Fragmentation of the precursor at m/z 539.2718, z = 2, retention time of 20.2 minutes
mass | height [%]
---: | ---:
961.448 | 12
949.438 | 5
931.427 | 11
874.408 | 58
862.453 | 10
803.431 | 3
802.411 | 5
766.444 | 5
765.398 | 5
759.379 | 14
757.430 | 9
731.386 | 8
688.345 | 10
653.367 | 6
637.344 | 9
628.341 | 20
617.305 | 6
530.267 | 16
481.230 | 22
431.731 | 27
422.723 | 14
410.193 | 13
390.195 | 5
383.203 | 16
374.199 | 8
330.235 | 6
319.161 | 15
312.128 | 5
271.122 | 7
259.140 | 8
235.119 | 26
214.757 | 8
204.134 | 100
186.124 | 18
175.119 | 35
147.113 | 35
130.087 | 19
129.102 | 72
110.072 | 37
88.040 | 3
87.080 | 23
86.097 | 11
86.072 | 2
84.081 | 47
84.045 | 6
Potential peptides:
  MRVETAADGK (high, 99%)
Chemical formula: C43H76N14O16S; Calculated mass: 1076.5284 Da; Matched intensity: 56%; Bonds covered: 5 of 9; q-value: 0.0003; Residues whose order the peaks leave open: M1-T5
Identified fragments: 84.045 imm. E-H2O, 84.081 imm. K-NH3, 88.040 imm. D, 129.102 y1-H2O, 130.087 y1-NH3, 147.113 y1, 186.124 y2-H2O, 204.134 y2, 271.122 b2-NH3, 319.161 y3, 390.195 y4, 530.267 parent-H2O++, 617.305 b5, 688.345 b6, 731.386 a7, 759.379 b7, 874.408 b8, 931.427 b9

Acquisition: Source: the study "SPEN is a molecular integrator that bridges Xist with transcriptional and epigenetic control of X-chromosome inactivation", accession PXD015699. Sample origin: Mus musculus. Nuclear extracts from 50 million cells, sonication and Benzonase digestion, overnight GFP-trap magnetic agarose immunoprecipitation, five washes. Experimental condition: material: nuclear extract; extract: GFP-trap immunoprecipitate. Proteolysis: trypsin. MS instrument: Q Exactive HF-X | fragmentation: HCD.